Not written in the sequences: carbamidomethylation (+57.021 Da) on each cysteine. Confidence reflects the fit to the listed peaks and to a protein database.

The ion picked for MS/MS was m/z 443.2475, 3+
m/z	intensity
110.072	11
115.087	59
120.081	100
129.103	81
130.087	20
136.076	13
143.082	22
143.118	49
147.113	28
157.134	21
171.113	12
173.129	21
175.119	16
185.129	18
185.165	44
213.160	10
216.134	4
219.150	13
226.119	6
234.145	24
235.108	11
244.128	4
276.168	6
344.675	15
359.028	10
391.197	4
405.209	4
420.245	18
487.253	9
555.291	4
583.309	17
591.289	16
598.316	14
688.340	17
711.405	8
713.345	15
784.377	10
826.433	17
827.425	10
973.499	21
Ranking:
  AALVFDKYSVSK | 99%
PTMs: none
Error: +1.7 ppm
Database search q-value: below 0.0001
Residues whose order the peaks leave open: L3-V4, S9-V10
Fragment assignments: 147.113 y1; 234.145 y2; 420.245 y4; 583.309 y5; 711.405 y6; 826.433 y7; 973.499 y8; 487.253 y8(2+); 143.082 b2; 129.103 y1-H2O; 130.087 y1-NH3; 216.134 y2-H2O; 405.209 y7-NH3(2+); 115.087 a2; 157.134 AL-CO internal; 185.129 AL internal; 185.165 LV-CO internal; 213.160 LV internal; 244.128 DK internal; 391.197 FDK internal; 120.081 immonium F; 136.076 immonium Y

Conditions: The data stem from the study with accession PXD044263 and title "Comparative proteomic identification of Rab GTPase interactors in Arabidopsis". Sample species: Arabidopsis thaliana. Recorded for this sample: strain: Col-0; material: roots; treatment: naphthyl acetic acid; dose: 5 µM; time: 3 days after treatment (17 days growth); medium: 0.3x Murashige and Skoog, 1% sucrose, liquid; extract: anti-GFP co-immunoprecipitation of crosslinked microsomes. Digestion was done with trypsin. Acquisition instrument: Q Exactive.